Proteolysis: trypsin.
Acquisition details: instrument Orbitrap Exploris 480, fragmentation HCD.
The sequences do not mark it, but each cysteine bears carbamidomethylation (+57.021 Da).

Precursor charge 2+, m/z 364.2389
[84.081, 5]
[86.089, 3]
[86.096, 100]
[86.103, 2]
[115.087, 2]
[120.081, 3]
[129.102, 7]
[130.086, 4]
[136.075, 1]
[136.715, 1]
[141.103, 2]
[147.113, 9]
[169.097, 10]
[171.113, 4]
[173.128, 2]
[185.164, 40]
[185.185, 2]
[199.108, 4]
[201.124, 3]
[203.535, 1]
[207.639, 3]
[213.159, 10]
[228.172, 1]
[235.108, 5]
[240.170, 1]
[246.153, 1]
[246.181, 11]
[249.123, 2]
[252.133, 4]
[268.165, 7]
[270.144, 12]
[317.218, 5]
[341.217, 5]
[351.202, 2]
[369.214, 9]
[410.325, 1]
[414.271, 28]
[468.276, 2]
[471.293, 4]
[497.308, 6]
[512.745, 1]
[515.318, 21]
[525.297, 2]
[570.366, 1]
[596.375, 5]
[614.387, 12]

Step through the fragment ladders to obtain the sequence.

The precursor m/z of 364.2389 at charge 2+ translates to a neutral mass of 726.463 Da.

Series: y; read from: C-terminus; start: water plus a proton (19.018):
y1 147.113: +128.095 = K
y2 246.181: +99.068 = V
y3 317.218: +71.037 = A
y4 414.271: +97.053 = P
y5 515.318: +101.047 = T
y6 614.387: +99.069 = V
Gap between the last y ion and the whole peptide (MH+): 113.08 = L/I

The assignment is IVTPAVK, and calculation gives its mass as 726.464 Da. Telling L from I takes more than these masses.

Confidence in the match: 99%
Assignments: 84.08 imm. K-NH3 | 86.10 imm. L/I | 129.10 y1-H2O | 130.09 y1-NH3 | 141.10 internal PA-CO | 147.11 y1 | 169.10 internal PA | 171.11 internal AV | 173.13 internal VT-CO | 185.16 a2 | 199.11 internal TP | 201.12 internal VT | 207.64 y4 2+ | 213.16 b2 | 228.17 y2-H2O | 246.18 y2 | 252.13 internal TPA-H2O | 268.17 internal PAV | 270.14 internal TPA | 317.22 y3 | 369.21 internal VTPA | 414.27 y4 | 497.31 y5-H2O | 515.32 y5 | 596.38 y6-H2O | 614.39 y6